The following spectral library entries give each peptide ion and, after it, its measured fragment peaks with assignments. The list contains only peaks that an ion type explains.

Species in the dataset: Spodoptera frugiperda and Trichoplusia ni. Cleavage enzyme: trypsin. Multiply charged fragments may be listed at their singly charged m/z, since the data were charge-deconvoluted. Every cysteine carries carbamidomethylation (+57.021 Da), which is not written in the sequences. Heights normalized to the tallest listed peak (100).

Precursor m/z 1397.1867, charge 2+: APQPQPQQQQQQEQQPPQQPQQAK
<peaks>
m/z 141.1021 (3) "a2"
m/z 169.0971 (2) "b2"
m/z 198.1235 (4) "internal PQ-28"
m/z 226.1183 (29) "internal PQ"
m/z 257.1241 (5) "internal QQ"
m/z 279.1449 (2) "b3-18"
m/z 297.1553 (11) "b3"
m/z 323.1708 (5) "internal PQP"
m/z 328.1970 (4) "y3-18"
m/z 329.1803 (5) "y3-17"
m/z 346.2080 (8) "y3"
m/z 354.1767 (25) "internal QPQ"
m/z 394.2077 (2) "b4"
m/z 425.2135 (8) "internal PQQA"
m/z 451.2296 (23) "internal PQPQ"
m/z 457.2405 (3) "y4-17"
m/z 474.2661 (2) "y4"
m/z 482.2351 (6) "internal QPQQ"
m/z 494.2724 (2) "a5"
m/z 522.2667 (11) "b5"
m/z 554.2941 (4) "y5-17"
m/z 571.3192 (60) "y5"
m/z 579.2875 (4) "internal PQPQQ"
m/z 610.2924 (5) "internal PQQQQ"
m/z 676.3391 (5) "internal PQPQPQ"
m/z 682.3518 (11) "y6-17"
m/z 699.3774 (4) "y6"
m/z 707.3446 (4) "internal PQPQQQ"
m/z 738.3511 (4) "internal PQQQQQ"
m/z 747.3769 (3) "b7"
m/z 810.4096 (5) "y7-17"
m/z 827.4365 (3) "y7"
m/z 847.4391 (2) "a8"
m/z 858.4108 (2) "b8-17"
m/z 875.4345 (9) "b8"
m/z 924.4879 (13) "y8"
m/z 1021.5407 (100) "y9"
m/z 1132.5720 (10) "y10-17"
m/z 1149.5989 (2) "y10"
m/z 1242.5944 (2) "b11-17"
m/z 1277.6503 (2) "y11"
m/z 1406.7015 (3) "y12"
m/z 1516.7227 (3) "b13"
m/z 1644.7769 (4) "b14"
m/z 1755.8046 (3) "b15-17"
m/z 1772.8323 (6) "b15"
m/z 2272.1050 (6) "y19"
m/z 2497.2156 (3) "y21"
m/z 2793.3596 (2) "parent"
</peaks>
Conf.: very strong, 99%

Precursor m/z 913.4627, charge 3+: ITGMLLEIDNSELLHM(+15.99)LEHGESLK
<peaks>
m/z 110.0716 (27) "Imm-H"
m/z 129.1023 (22) "y1-18"
m/z 130.0863 (11) "y1-17"
m/z 147.1128 (24) "y1"
m/z 159.0766 (8) "internal TG"
m/z 161.0741 (10) "internal GM-28"
m/z 187.1441 (59) "a2"
m/z 189.0692 (19) "internal GM"
m/z 197.1283 (24) "b2-18"
m/z 199.1804 (19) "internal LL-28"
m/z 201.1237 (7) "internal SL"
m/z 215.1389 (51) "b2"
m/z 217.1368 (12) "internal ML-28"
m/z 227.1752 (23) "internal LL"
m/z 230.0770 (7) "internal DN"
m/z 243.1336 (25) "internal LE"
m/z 245.1315 (10) "internal ML"
m/z 254.1501 (100) "b3-18"
m/z 260.1964 (8) "y2"
m/z 272.1601 (58) "b3"
m/z 290.1167 (75) "internal TGM"
m/z 302.1531 (37) "internal GML"
m/z 347.2285 (26) "y3"
m/z 356.2190 (15) "internal LLE"
m/z 375.2058 (38) "a4"
m/z 385.1902 (11) "b4-18"
m/z 403.2009 (67) "b4"
m/z 415.2373 (9) "internal GMLL"
m/z 446.1518 (7) "internal DNSE"
m/z 476.2716 (9) "y4"
m/z 488.2915 (16) "a5"
m/z 498.2710 (13) "b5-18"
m/z 516.2855 (32) "b5"
m/z 533.2953 (36) "y5"
m/z 670.3548 (38) "y6"
m/z 781.3837 (6) "y7-18"
m/z 799.3942 (17) "y7"
m/z 982.4789 (8) "y17-17^2"
m/z 995.5129 (32) "y9-64"
m/z 1059.5135 (22) "y9"
m/z 1132.5706 (60) "y10-64"
m/z 1196.5737 (44) "y10"
m/z 1245.6606 (23) "y11-64"
m/z 1309.6633 (18) "y11"
m/z 1358.7469 (11) "y12-64"
m/z 1422.7389 (14) "y12"
m/z 1688.8544 (27) "y15-64"
m/z 1752.8661 (24) "y15"
m/z 1803.8937 (22) "y16-64"
m/z 1867.8802 (18) "y16"
m/z 1916.9604 (35) "y17-64"
m/z 1980.9679 (37) "y17"
m/z 2046.0101 (45) "y18-64"
m/z 2092.0027 (17) "y18-18"
m/z 2110.0068 (43) "y18"
m/z 2142.0803 (10) "b19-64"
m/z 2159.0898 (53) "y19-64"
m/z 2223.0959 (41) "y19"
m/z 2336.1914 (13) "y20"
m/z 2460.2571 (8) "y22-64"
m/z 2524.2515 (8) "y22"
</peaks>
Conf.: very strong, 99%

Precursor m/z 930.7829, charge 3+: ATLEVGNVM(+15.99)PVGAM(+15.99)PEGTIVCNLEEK
<peaks>
m/z 129.1025 (18) "y1-18"
m/z 130.0865 (12) "y1-17"
m/z 145.0974 (6) "a2"
m/z 147.1129 (23) "y1"
m/z 155.0816 (9) "b2-18"
m/z 169.1336 (41) "internal PV-28"
m/z 172.0715 (6) "internal GN"
m/z 173.0921 (13) "b2"
m/z 187.1441 (11) "internal TL-28"
m/z 197.1286 (18) "internal PV"
m/z 199.1079 (24) "internal PE-28"
m/z 215.1392 (17) "internal TL"
m/z 227.1026 (30) "internal PE"
m/z 228.1350 (8) "internal NL"
m/z 243.1339 (25) "internal LE"
m/z 245.0964 (12) "internal M(+15.99)P"
m/z 247.1109 (6) "internal VM(+15.99)"
m/z 254.1504 (31) "internal PVG"
m/z 258.1450 (17) "y2-18"
m/z 268.1655 (48) "b3-18"
m/z 271.1403 (18) "internal VGN"
m/z 276.1029 (17) "internal GAM(+15.99)"
m/z 276.1555 (18) "y2"
m/z 284.1241 (21) "internal PEG"
m/z 325.1864 (21) "internal PVGA"
m/z 385.1715 (18) "internal PEGT"
m/z 397.2075 (7) "b4-18"
m/z 405.1988 (13) "y3"
m/z 415.2193 (34) "b4"
m/z 418.1750 (14) "internal GNVM(+15.99)"
m/z 472.2239 (31) "internal PVGAM(+15.99)"
m/z 486.2935 (7) "a5"
m/z 487.2340 (6) "internal IVCN"
m/z 496.2790 (10) "b5-18"
m/z 498.2555 (13) "internal PEGTI"
m/z 514.2871 (11) "b5"
m/z 518.2852 (11) "y4"
m/z 632.3270 (27) "y5"
m/z 668.3237 (10) "b7-17"
m/z 685.3511 (6) "b7"
m/z 694.8399 (20) "y12^2"
m/z 766.4106 (6) "b8-18"
m/z 784.4215 (20) "b8"
m/z 792.3539 (54) "y6"
m/z 891.4239 (66) "y7"
m/z 913.4478 (7) "b9-18"
m/z 914.4346 (16) "b9-17"
m/z 1004.5072 (31) "y8"
m/z 1105.5524 (13) "y9"
m/z 1162.5784 (54) "y10"
m/z 1291.6185 (12) "y11"
m/z 1370.6658 (15) "y12-18"
m/z 1388.6725 (100) "y12"
m/z 1599.7709 (7) "y15-64"
</peaks>
Conf.: very strong, 99%

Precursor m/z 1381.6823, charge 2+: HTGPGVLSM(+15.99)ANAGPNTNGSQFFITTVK
<peaks>
m/z 110.0716 (40) "Imm-H"
m/z 120.0809 (17) "Imm-F"
m/z 129.1024 (23) "y1-18"
m/z 130.0864 (17) "y1-17"
m/z 147.1129 (41) "y1"
m/z 155.0813 (8) "internal GP"
m/z 212.1028 (9) "internal PN"
m/z 216.0980 (8) "internal NT"
m/z 233.1651 (8) "internal FI-28"
m/z 239.1139 (44) "b2"
m/z 246.1814 (32) "y2"
m/z 254.1499 (9) "internal PGV"
m/z 261.1609 (8) "internal FI"
m/z 295.1440 (15) "internal FF"
m/z 296.1349 (10) "b3"
m/z 311.1717 (7) "internal GPGV"
m/z 313.1491 (8) "internal PNT"
m/z 347.2287 (47) "y3"
m/z 423.2040 (9) "internal QFF"
m/z 448.2771 (100) "y4"
m/z 450.2099 (7) "b5"
m/z 521.2846 (31) "a6"
m/z 531.2689 (38) "b6-18"
m/z 549.2800 (38) "b6"
m/z 561.3616 (43) "y5"
m/z 634.3690 (15) "a7"
m/z 644.3530 (28) "b7-18"
m/z 662.3638 (47) "b7"
m/z 708.4294 (39) "y6"
m/z 731.3864 (12) "b8-18"
m/z 749.3945 (18) "b8"
m/z 855.4982 (25) "y7"
m/z 878.4138 (12) "b9-18"
m/z 896.4230 (21) "b9"
m/z 967.4612 (13) "b10"
m/z 983.5586 (7) "y8"
m/z 1017.5099 (26) "b11-64"
m/z 1081.5089 (30) "b11"
m/z 1088.5449 (43) "b12-64"
m/z 1134.5334 (14) "b12-18"
m/z 1145.5706 (19) "b13-64"
m/z 1152.5459 (51) "b12"
m/z 1191.5538 (6) "b13-18"
m/z 1192.5461 (8) "b13-17"
m/z 1209.5684 (38) "b13"
m/z 1241.6547 (18) "y11"
m/z 1342.6926 (11) "y12"
m/z 1356.6738 (7) "b15-64"
m/z 1420.6622 (15) "b15"
m/z 1553.7899 (32) "y14"
m/z 1571.7582 (13) "b17-64"
m/z 1592.7968 (8) "y15-18"
m/z 1610.8141 (50) "y15"
m/z 1681.8469 (22) "y16"
m/z 1761.7960 (19) "b19-18"
m/z 1795.8951 (14) "y17"
m/z 1866.9398 (14) "y18"
m/z 1890.8517 (12) "b20-17"
m/z 1949.9823 (7) "y19-64"
m/z 2036.9246 (12) "b21-18"
m/z 2054.9348 (18) "b21"
m/z 2138.0068 (10) "b22-64"
m/z 2184.9846 (7) "b22-17"
</peaks>
Conf.: very strong, 99%

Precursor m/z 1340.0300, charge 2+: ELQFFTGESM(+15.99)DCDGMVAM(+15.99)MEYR
<peaks>
m/z 120.0809 (33) "Imm-F"
m/z 136.0755 (7) "Imm-Y"
m/z 158.0923 (3) "y1-17"
m/z 159.0764 (2) "internal TG"
m/z 175.1190 (34) "y1"
m/z 215.1390 (18) "a2"
m/z 225.1233 (31) "b2-18"
m/z 231.1140 (15) "internal MV"
m/z 242.1493 (18) "internal LQ"
m/z 243.1341 (11) "b2"
m/z 248.1395 (10) "internal QF-28"
m/z 249.1230 (11) "internal FT"
m/z 267.1491 (10) "internal FF-28"
m/z 276.1339 (13) "internal QF"
m/z 288.1181 (3) "internal TGE"
m/z 295.1436 (11) "internal FF"
m/z 321.1563 (6) "y2-17"
m/z 338.1812 (48) "y2"
m/z 343.1958 (8) "a3"
m/z 350.1019 (3) "internal SM(+15.99)D"
m/z 353.1816 (100) "b3-18"
m/z 371.1920 (56) "b3"
m/z 389.2194 (2) "internal LQF"
m/z 396.1892 (6) "internal FFT"
m/z 423.2017 (6) "internal QFF"
m/z 435.1902 (3) "internal FTGE"
m/z 467.2234 (19) "y3"
m/z 490.2649 (7) "a4"
m/z 500.2485 (21) "b4-18"
m/z 518.2620 (14) "b4"
m/z 598.2644 (29) "y4"
m/z 647.3177 (2) "b5-18"
m/z 665.3221 (3) "b5"
m/z 681.3016 (19) "y5-64"
m/z 745.2981 (21) "y5"
m/z 748.3673 (2) "b6-18"
m/z 752.3390 (51) "y6-64"
m/z 805.3858 (2) "b7-18"
m/z 816.3352 (39) "y6"
m/z 851.4041 (24) "y7-64"
m/z 915.4099 (21) "y7"
m/z 982.4504 (3) "y8-64"
m/z 1039.4694 (48) "b9"
m/z 1103.4666 (29) "y9"
m/z 1154.4976 (11) "y10-64"
m/z 1218.4845 (3) "y10"
m/z 1314.5293 (24) "y11-64"
m/z 1378.5295 (11) "y11"
m/z 1429.5510 (24) "y12-64"
m/z 1512.5955 (10) "b13-64"
m/z 1576.5920 (8) "b13"
m/z 1663.6208 (17) "y14-64"
m/z 1849.6777 (8) "y16-64"
m/z 1913.6954 (2) "y16"
</peaks>
Conf.: very strong, 98%